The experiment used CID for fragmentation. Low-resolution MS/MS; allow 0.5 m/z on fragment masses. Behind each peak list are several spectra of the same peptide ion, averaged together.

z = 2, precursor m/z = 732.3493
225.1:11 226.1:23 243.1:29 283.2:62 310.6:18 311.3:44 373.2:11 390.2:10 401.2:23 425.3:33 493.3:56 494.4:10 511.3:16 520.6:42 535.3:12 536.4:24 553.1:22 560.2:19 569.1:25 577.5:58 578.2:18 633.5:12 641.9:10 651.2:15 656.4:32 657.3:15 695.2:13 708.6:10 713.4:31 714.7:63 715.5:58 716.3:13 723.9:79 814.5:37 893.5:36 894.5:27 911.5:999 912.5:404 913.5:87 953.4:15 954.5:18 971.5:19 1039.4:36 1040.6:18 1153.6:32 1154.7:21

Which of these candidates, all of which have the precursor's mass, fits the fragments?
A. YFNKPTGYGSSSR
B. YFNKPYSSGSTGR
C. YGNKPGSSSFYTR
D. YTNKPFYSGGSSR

A, sequence YFNKPTGYGSSSR.

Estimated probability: 0.99
Fragment assignments: y5 at 493.3, y6 at 656.4, y7 at 713.4, y8 at 814.5, y9 at 911.5, y11 at 1153.6, y11(2+) at 577.5, b2 at 311.3, b3 at 425.3, b8 at 971.5, y9-H2O at 893.5, b4-NH3 at 536.4, a2 at 283.2, y5 M+1 at 494.4, y6 M+1 at 657.3, y9 M+1 at 912.5, y11 M+1 at 1154.7